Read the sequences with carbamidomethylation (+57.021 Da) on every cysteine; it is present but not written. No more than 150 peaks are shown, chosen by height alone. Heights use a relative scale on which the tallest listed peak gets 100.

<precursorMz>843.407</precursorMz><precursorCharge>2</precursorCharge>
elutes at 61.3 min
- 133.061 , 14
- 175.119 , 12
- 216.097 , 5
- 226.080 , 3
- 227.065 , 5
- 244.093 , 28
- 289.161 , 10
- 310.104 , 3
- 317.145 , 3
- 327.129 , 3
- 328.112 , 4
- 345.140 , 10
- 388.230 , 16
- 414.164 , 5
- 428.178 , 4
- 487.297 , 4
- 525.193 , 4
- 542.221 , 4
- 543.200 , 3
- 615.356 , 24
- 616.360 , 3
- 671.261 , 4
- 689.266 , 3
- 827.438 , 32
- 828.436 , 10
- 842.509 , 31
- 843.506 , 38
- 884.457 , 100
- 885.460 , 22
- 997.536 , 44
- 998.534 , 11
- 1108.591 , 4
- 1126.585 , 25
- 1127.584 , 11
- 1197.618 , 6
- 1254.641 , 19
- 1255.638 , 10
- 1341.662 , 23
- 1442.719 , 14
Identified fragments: 175.12 is y1; 289.16 is y2; 388.23 is y3; 487.30 is y4; 615.36 is y5; 827.44 is y7; 884.46 is y8; 997.54 is y9; 1126.59 is y10; 1197.62 is y11; 1254.64 is y12; 1341.66 is y13; 1442.72 is y14; 244.09 is b2; 345.14 is b3; 689.27 is b7; 226.08 is b2-H2O; 227.07 is b2-NH3; 327.13 is b3-H2O; 328.11 is b3-NH3; 414.16 is b4-H2O; 542.22 is b6-H2O; 543.20 is b6-NH3; 671.26 is b7-H2O; 216.10 is a2; 317.15 is a3; 616.36 is y5 isotope; 828.44 is y7 isotope; 885.46 is y8 isotope; 998.53 is y9 isotope; 1127.58 is y10 isotope; 1255.64 is y12 isotope
Candidate: DQTSGAELGPDQVVNR
ID confidence: 99%
Lower-ranked matches: -
Modifications: none; Chemical formula: C68H112N22O28; Explained intensity: 83%; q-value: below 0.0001; Neutral mass: 1684.799 Da; Order not shown by the fragments: D1-Q2, P10-D11

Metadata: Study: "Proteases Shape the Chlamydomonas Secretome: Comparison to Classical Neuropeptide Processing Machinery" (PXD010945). The biological source of the sample is Chlamydomonas reinhardtii. The sample: material: soluble secretome of mating gametes; extract: SDS-PAGE gel slice, tryptic digest. Proteins were digested with trypsin. Acquisition instrument: Orbitrap Fusion.